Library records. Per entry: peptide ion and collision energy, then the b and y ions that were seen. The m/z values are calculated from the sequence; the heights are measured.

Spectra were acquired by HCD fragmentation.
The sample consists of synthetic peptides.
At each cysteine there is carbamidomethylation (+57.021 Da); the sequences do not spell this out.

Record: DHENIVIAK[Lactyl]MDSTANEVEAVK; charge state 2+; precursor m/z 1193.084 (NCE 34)
147.113=11 [y1],246.181=6 [y2],253.093=68 [b2],317.218=23 [y3],382.136=48 [b3],446.261=20 [y4],496.179=87 [b4],545.329=13 [y5],609.263=100 [b5],674.372=7 [y6],
708.331=66 [b6],788.415=11 [y7],821.415=31 [b7],859.452=11 [y8],892.452=21 [b8],960.500=4 [y9],1047.532=19 [y10],1092.568=13 [b9],1162.559=16 [y11],1223.609=4 [b10],
1293.599=21 [y12],1493.715=17 [y13],1564.752=31 [y14],1677.836=19 [y15],1776.905=11 [y16]

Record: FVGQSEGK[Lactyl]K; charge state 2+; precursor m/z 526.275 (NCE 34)
147.113=4 [y1],247.144=18 [b2],304.166=2 [b3],347.229=6 [y2],404.250=18 [y3],452.740=1 [y8++],533.293=7 [y4],620.325=22 [y5],748.384=4 [y6],805.405=100 [y7],
904.473=12 [y8]

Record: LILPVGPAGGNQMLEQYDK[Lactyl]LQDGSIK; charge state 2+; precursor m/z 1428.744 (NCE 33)
147.113=28 [y1],227.175=92 [b2],260.197=17 [y2],340.259=21 [b3],347.229=22 [y3],404.250=100 [y4],519.277=52 [y5],647.336=61 [y6],760.420=61 [y7],960.536=64 [y8],
1075.563=58 [y9],1238.626=35 [y10],1259.118=13 [y23++],1366.685=28 [y11],1495.728=40 [y12],1608.812=16 [y13]

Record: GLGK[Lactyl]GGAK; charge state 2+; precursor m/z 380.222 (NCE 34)
147.113=27 [y1],171.113=19 [b2],218.150=14 [y2],228.134=6 [b3],275.171=13 [y3],332.193=65 [y4],532.309=11 [y5],589.330=100 [y6]

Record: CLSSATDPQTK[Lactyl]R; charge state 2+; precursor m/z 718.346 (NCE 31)
175.119=9 [y1],361.154=1 [b3],375.235=4 [y2],408.714=1 [y6++],459.238=1 [y7++],476.283=3 [y3],494.757=1 [y8++],581.789=1 [y10++],604.341=2 [y4],701.394=100 [y5],
816.421=10 [y6],917.469=25 [y7],988.506=17 [y8],1075.538=20 [y9],1162.570=51 [y10],1275.654=2 [y11]

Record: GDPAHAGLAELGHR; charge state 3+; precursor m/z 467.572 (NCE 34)
156.593=6 [y2++],173.056=13 [b2],175.119=100 [y1],185.103=6 [y3++],241.645=19 [y4++],312.178=11 [y2],341.685=9 [y6++],369.199=82 [y3],426.738=13 [y8++],478.204=6 [b5],
482.283=71 [y4],530.786=25 [y10++],549.242=9 [b6],566.305=15 [y11++],606.263=7 [b7],611.326=45 [y5],614.831=8 [y12++],682.363=31 [y6],719.347=14 [b8],790.384=12 [b9],
852.469=34 [y8],919.427=12 [b10],923.506=38 [y9],1060.565=7 [y10]

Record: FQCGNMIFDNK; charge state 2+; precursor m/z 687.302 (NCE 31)
147.113=24 [y1],261.156=77 [y2],276.134=100 [b2],376.183=44 [y3],436.165=17 [b3],493.186=2 [b4],523.251=97 [y4],549.739=4 [y9++],607.229=3 [b5],613.768=1 [y10++],
636.335=32 [y5],738.270=7 [b6],767.376=21 [y6],851.354=3 [b7],881.419=11 [y7],938.440=35 [y8],998.422=1 [b8],1098.471=87 [y9],1226.529=1 [y10]

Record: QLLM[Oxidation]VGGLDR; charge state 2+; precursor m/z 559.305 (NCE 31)
175.119=45 [y1],242.150=50 [b2],290.146=7 [y2],308.674=1 [y6++],355.234=22 [b3],403.230=1 [y3],438.734=8 [y8++],460.251=12 [y4],502.269=7 [b4],517.273=100 [y5],
601.338=1 [b5],616.341=69 [y6],658.359=7 [b6],715.381=1 [b7],763.377=46 [y7],876.461=26 [y8],943.492=6 [b9],989.545=4 [y9]

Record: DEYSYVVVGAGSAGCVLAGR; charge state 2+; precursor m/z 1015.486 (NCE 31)
175.119=11 [y1],232.140=23 [y2],245.077=18 [b2],303.178=16 [y3],408.140=7 [b3],416.262=5 [y4],495.172=9 [b4],515.330=2 [y5],658.235=5 [b5],675.361=6 [y6],
732.382=10 [y7],757.304=36 [b6],803.419=1 [y8],856.372=12 [b7],890.451=9 [y9],947.473=42 [y10],955.441=6 [b8],1012.462=6 [b9],1018.510=25 [y11],1075.531=100 [y12],
1083.499=4 [b10],1174.600=43 [y13],1273.668=36 [y14],1355.611=2 [b14],1372.737=11 [y15],1622.832=2 [y17]

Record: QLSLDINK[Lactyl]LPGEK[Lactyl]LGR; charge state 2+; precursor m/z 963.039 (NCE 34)
175.119=10 [y1],232.140=10 [y2],242.150=10 [b2],329.182=9 [b3],345.224=5 [y3],545.341=9 [y4],557.293=2 [b5],731.405=3 [y6],828.457=100 [y7],941.541=25 [y8],
1141.658=15 [y9],1255.700=27 [y10],1368.785=12 [y11],1483.812=14 [y12],1596.896=4 [y13],1683.928=11 [y14]

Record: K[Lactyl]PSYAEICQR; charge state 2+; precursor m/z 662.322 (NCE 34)
175.119=65 [y1],298.176=100 [b2],303.178=10 [y2],385.208=70 [b3],548.271=9 [b4],619.309=6 [b5],748.351=12 [b6]

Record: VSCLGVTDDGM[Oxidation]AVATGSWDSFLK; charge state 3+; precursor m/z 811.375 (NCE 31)
147.113=100 [y1],260.197=23 [y2],494.297=63 [y4],517.244=33 [b5],609.324=69 [y5],795.404=20 [y6],882.436=13 [y7],939.457=57 [y8],1040.505=29 [y9],1111.542=63 [y10],
1210.610=41 [y11],1281.647=24 [y12]